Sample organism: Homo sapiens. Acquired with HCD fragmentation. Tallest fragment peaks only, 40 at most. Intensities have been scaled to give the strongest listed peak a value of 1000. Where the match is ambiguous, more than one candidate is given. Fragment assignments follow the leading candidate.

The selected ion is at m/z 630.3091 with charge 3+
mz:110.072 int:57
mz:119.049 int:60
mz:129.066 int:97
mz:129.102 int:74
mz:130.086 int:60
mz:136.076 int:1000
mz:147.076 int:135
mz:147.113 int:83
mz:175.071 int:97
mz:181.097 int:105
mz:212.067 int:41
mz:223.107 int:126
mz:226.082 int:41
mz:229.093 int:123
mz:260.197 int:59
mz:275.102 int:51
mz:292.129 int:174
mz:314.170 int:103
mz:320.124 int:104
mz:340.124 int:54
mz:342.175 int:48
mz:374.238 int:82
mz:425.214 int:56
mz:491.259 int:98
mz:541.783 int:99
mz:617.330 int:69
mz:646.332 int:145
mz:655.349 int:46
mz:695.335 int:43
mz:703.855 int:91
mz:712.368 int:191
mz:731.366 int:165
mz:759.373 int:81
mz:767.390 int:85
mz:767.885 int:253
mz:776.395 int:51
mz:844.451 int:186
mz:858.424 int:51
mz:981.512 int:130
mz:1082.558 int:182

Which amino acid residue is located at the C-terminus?
K = lysine.

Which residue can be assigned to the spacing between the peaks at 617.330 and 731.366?
Measured gap 114.036 versus residue mass 114.043: a match to asparagine (N).

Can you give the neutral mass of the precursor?
The neutral mass is 1887.905 Da, from (m/z − 1.00728) × 3.

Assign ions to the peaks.
y1 at 147.113, y2 at 260.197, y3 at 374.238, y5 at 617.330, y6 at 731.366, y7 at 844.451, y8 at 981.512, y8^2 at 491.259, y9 at 1082.558, y9^2 at 541.783, y11^2 at 655.349, y12^2 at 712.368, y13^2 at 776.395, b2 at 175.071, y1-H2O at 129.102, y1-NH3 at 130.086, y12-NH3^2 at 703.855, y13-H2O^2 at 767.390, y13-NH3^2 at 767.885, b3-H2O at 320.124, a2 at 147.076, NN internal at 229.093, YQ internal at 292.129, NNI internal at 342.175, immonium H at 110.072, immonium Y at 136.076

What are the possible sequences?
* SSYQNNITHLNNENLK, near certain, 99%

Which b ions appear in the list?
b2.

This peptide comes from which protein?
Cyclin-dependent kinase 5 activator 1 (CDK5R1, Q15078), residues 72 to 87.